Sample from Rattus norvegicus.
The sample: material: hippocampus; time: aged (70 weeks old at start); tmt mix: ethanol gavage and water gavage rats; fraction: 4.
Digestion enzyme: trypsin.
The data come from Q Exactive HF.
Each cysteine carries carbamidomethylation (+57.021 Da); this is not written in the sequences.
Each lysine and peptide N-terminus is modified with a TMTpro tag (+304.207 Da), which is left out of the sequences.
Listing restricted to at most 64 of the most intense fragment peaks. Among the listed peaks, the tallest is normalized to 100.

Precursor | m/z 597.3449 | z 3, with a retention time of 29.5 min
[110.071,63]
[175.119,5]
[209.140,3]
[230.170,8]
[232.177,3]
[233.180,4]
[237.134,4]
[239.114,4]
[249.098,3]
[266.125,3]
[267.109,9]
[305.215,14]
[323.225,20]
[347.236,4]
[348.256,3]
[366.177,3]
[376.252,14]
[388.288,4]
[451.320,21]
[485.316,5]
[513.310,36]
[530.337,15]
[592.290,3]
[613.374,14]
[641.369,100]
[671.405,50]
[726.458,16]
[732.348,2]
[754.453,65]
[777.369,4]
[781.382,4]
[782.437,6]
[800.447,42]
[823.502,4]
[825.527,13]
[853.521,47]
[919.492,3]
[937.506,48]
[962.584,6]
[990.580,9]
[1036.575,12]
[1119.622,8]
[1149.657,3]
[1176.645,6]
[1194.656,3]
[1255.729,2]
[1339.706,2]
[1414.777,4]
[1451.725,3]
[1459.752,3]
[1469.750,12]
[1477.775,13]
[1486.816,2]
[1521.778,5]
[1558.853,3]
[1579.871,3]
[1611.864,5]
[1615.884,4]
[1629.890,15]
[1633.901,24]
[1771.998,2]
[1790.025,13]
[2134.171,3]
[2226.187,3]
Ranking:
1. AHQLVHEGYK [99%]
Mods: only the fixed ones; Molecular formula: C69[13C]14H130N18[15N]4O21; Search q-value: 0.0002; From protein: Serine/threonine-protein phosphatase 6 catalytic subunit (Ppp6c, Q64620); Species: Rattus norvegicus; Order not shown by the fragments: none
Labelled peaks: 451.320 = y1, 671.405 = y3, 800.447 = y4, 937.506 = y5, 1036.575 = y6, 1149.657 = y7, 1414.777 = y9, 376.252 = b1, 513.310 = b2, 641.369 = b3, 754.453 = b4, 853.521 = b5, 990.580 = b6, 1119.622 = b7, 1176.645 = b8, 1339.706 = b9, 782.437 = y4-H2O, 919.492 = y5-H2O, 348.256 = a1, 485.316 = a2, 613.374 = a3, 726.458 = a4, 825.527 = a5, 962.584 = a6, 1790.025 = precursor, 209.140 = VH-CO internal, 237.134 = VH internal, 239.114 = HE-CO internal, 249.098 = HE-H2O internal, 266.125 = HQ internal, 267.109 = HE internal, 366.177 = VHE internal, 110.071 = H immonium, 305.215 = whole tag